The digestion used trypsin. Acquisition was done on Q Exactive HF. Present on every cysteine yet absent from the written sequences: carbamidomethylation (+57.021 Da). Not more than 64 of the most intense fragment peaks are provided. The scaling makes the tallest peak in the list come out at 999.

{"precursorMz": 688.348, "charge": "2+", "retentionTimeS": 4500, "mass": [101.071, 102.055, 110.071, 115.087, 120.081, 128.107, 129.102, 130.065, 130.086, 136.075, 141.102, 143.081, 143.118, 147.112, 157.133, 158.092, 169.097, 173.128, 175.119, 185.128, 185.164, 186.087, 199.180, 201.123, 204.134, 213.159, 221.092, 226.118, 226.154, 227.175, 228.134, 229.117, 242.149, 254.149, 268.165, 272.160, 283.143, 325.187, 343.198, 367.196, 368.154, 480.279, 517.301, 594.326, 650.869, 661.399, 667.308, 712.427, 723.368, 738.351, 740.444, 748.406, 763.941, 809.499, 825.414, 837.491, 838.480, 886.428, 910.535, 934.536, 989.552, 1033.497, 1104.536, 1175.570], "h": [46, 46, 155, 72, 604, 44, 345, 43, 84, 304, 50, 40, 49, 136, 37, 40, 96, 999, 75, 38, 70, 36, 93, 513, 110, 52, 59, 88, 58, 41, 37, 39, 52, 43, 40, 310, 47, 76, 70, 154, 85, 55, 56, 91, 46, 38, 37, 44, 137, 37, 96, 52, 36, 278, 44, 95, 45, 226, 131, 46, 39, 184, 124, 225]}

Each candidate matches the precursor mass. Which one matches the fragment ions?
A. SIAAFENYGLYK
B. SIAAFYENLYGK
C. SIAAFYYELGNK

Choice B (SIAAFYENLYGK).

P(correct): 0.99
Annotated peaks:
147.112 → y1 +K
204.134 → y2 +G
367.196 → y3 +Y
480.279 → y4 +L
594.326 → y5 +N
723.368 → y6 +E
886.428 → y7 +Y
1033.497 → y8 +F
1104.536 → y9 +A
1175.570 → y10 +A
201.123 → b2 +SI
272.160 → b3 +A
343.198 → b4 +A
129.102 → y1-H2O
130.086 → y1-NH3
254.149 → b3-H2O
325.187 → b4-H2O
173.128 → a2
115.087 → int AA-CO
143.081 → int AA
157.133 → int IA-CO
185.128 → int IA
221.092 → int YG
228.134 → int NL
102.055 → immonium E
120.081 → immonium F
136.075 → immonium Y